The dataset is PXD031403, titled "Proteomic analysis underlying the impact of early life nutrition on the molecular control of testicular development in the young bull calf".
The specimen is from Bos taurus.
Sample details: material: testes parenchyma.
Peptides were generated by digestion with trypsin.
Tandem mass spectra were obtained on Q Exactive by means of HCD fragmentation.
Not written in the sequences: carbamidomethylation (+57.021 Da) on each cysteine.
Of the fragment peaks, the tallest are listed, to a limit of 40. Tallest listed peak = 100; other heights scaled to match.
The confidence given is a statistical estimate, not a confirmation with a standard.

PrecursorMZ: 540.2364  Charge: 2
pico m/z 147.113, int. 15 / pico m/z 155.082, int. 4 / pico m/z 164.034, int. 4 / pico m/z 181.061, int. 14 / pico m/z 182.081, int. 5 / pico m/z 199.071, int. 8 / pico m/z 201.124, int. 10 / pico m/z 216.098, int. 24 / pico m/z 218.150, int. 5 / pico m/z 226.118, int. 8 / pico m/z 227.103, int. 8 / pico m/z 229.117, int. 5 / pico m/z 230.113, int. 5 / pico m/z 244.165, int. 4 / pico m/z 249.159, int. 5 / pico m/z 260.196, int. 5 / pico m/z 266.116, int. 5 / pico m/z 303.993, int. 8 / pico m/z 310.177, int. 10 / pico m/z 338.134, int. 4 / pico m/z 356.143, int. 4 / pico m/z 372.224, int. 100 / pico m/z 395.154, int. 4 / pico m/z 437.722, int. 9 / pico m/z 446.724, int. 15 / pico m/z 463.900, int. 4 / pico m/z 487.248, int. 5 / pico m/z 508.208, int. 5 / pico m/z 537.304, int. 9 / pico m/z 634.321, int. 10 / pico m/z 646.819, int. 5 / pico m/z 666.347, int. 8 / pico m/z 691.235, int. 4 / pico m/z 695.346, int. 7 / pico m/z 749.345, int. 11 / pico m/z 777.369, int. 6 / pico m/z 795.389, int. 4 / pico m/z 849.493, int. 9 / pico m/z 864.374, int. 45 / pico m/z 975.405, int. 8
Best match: SQDDFDPGAK
Match probability: 99%
Modifications: none | Elemental formula: C45H66N12O19 | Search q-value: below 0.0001 | Protein: Angiotensin-converting enzyme (ACE, P12820) | Species: Bos taurus | Neutral mass: 1078.458 Da
Fragment matches:
| m/z | ion |
|---|---|
| 147.113 | y1 |
| 155.082 | int. PG |
| 199.071 | b2-NH3 |
| 201.124 | y2-NH3 |
| 216.098 | b2 |
| 218.150 | y2 |
| 226.118 | int. PGA |
| 372.224 | y4 |
| 487.248 | y5 |
| 634.321 | y6 |
| 749.345 | y7 |
| 864.374 | y8 |
| 975.405 | y9-NH3 |